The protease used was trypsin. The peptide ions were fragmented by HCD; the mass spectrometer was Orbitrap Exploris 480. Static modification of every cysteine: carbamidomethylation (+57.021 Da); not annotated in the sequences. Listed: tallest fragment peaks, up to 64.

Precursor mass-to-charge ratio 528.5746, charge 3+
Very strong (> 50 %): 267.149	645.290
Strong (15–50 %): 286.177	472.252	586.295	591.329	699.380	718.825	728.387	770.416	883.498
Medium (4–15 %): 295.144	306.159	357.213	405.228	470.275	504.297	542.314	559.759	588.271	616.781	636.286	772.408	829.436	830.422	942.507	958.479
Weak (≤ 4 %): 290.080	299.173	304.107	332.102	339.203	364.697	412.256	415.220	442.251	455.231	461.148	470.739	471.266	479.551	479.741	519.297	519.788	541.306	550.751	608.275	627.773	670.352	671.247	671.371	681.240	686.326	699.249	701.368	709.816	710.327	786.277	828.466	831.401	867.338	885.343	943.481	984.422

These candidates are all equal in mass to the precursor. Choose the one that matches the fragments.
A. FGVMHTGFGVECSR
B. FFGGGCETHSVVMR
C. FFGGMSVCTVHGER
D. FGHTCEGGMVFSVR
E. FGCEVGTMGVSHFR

Option B. b and y ions matched: 1 for A, 16 for B, 5 for C, 1 for D and 1 for E.

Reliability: almost certain, 99%
Fragment assignments:
* 306.159 = y2
* 405.228 = y3
* 504.297 = y4
* 591.329 = y5
* 728.387 = y6
* 364.697 = y6²⁺
* 829.436 = y7
* 415.220 = y7²⁺
* 958.479 = y8
* 479.741 = y8²⁺
* 559.759 = y9²⁺
* 588.271 = y10²⁺
* 616.781 = y11²⁺
* 645.290 = y12²⁺
* 718.825 = y13²⁺
* 479.551 = y13³⁺
* 295.144 = b2
* 470.739 = y8-H2O²⁺
* 550.751 = y9-H2O²⁺
* 636.286 = y12-H2O²⁺
* 709.816 = y13-H2O²⁺
* 267.149 = a2
* 286.177 = SVV internal
* 290.080 = CE internal
* 332.102 = GGGC internal